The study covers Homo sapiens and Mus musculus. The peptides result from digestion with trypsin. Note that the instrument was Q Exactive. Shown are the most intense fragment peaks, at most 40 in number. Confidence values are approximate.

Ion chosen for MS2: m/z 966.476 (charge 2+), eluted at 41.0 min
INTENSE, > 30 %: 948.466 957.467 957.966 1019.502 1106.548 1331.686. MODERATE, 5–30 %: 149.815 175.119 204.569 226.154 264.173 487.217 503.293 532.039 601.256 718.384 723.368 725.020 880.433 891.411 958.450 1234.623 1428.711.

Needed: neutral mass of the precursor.
1930.937 Da = 2 × (m/z − 1.00728).

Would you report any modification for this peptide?
No, none.

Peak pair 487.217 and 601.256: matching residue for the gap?
The gap comes to 114.039. The residue that fits is asparagine (N), residue mass 114.043.

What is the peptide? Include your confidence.
ATAQDNPKSATEQSGTGIR (99%)

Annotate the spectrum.
175.119: y1
226.154: internal-PK
487.217: b5
503.293: y5
601.256: b6
718.384: y7
723.368: y14^2+
880.433: y17^2+
948.466: y9
957.467: p-18^2+
957.966: p-17^2+
1019.502: y10
1106.548: y11
1234.623: y12
1331.686: y13
1428.711: y14-17